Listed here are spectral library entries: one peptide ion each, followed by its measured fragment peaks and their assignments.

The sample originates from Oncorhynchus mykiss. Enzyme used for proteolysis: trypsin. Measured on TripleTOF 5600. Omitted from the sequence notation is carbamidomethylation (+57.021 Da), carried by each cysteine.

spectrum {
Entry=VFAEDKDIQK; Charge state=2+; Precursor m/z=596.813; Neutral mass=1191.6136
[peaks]
205.103 521;
206.109 521;
209.096 521;
219.111 796 <FA internal>;
219.148 4512 <a2>;
229.140 522;
240.098 521;
247.149 1775;
257.164 781 <y2-18>;
258.145 1563 <y2-17>;
283.060 1041;
299.079 781;
318.181 781 <b3>;
348.145 781;
355.064 1041;
357.070 1823;
359.075 536;
388.253 1563 <y3>;
470.185 781;
473.747 1563 <y8^2>;
488.203 796 <EDKD internal>;
500.263 781;
503.277 1302 <y4>;
541.223 1302;
547.280 2864 <y9^2>;
559.232 1563;
631.391 1302;
644.301 1041;
645.286 781;
646.287 781;
706.304 887;
746.329 1283;
746.419 2346 <y6>;
800.374 1317;
805.384 2618 <b7>;
819.397 781;
825.412 1302;
875.455 4740 <y7>;
918.453 1578 <b8>;
928.501 1563;
929.449 1302 <y8-17>;
935.484 1563;
946.489 9999 <y8>;
947.456 1823;
1045.451 1563;
1047.498 213;
1063.521 577;
1065.551 521;
1075.531 521 <y9-18>;
1093.576 2084;
1170.569 521;
1278.585 260;
1297.597 277;
1423.627 781
}
Probability: 99%

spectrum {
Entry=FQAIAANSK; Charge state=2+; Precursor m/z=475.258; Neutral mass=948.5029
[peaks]
201.085 448;
215.140 2037;
221.098 672;
222.082 448;
226.159 683;
229.125 896;
233.094 448;
240.136 896;
244.163 1119;
247.165 1131;
248.154 1357;
259.105 1131 <b2-17>;
260.162 5015;
272.168 2037;
276.135 2732 <b2>;
329.228 1119;
347.171 1132 <b3>;
348.194 896 <y3>;
364.711 1354;
386.184 1281;
420.240 896;
466.241 1402;
490.257 2932 <y5>;
503.291 1936;
556.287 1142;
574.334 1142;
575.335 1589;
603.347 1977 <y6>;
604.381 896;
672.382 2037;
674.385 9999 <y7>;
675.416 685;
694.411 907;
719.353 672;
723.379 725;
728.402 1119;
729.411 2709;
751.405 1681;
763.365 448;
781.302 672;
785.409 1579;
786.469 672;
802.436 684 <y8>;
803.381 689;
834.380 448;
845.399 448;
850.400 519;
1091.548 238
}
Probability: 99%

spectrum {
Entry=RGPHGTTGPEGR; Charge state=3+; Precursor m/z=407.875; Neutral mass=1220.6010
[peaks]
214.124 559;
224.625 3490 <b4^2>;
229.624 1050 <y4^2>;
232.141 3564 <y2>;
242.117 639;
311.183 3350 <b3>;
336.174 1121;
361.184 1639 <y3>;
420.246 4958 <a4>;
448.244 4884 <b4>;
458.235 5954 <y4>;
495.743 804 <b10^2>;
498.240 721;
505.260 1398;
505.263 2485 <b5>;
515.258 9999 <y5>;
516.253 921;
560.306 1051;
562.289 679;
578.311 562;
588.299 799 <b6-18>;
588.301 1721;
606.313 3182 <b6>;
616.306 9030 <y6>;
673.325 559;
679.361 452 <a7>;
681.332 520;
707.362 642 <b7>;
715.374 360;
717.351 3877 <y7>;
730.347 601;
756.362 1363 <y8-18>;
764.372 1340;
774.375 6275 <y8>;
1185.581 1495;
1203.598 7755
}
Probability: 99%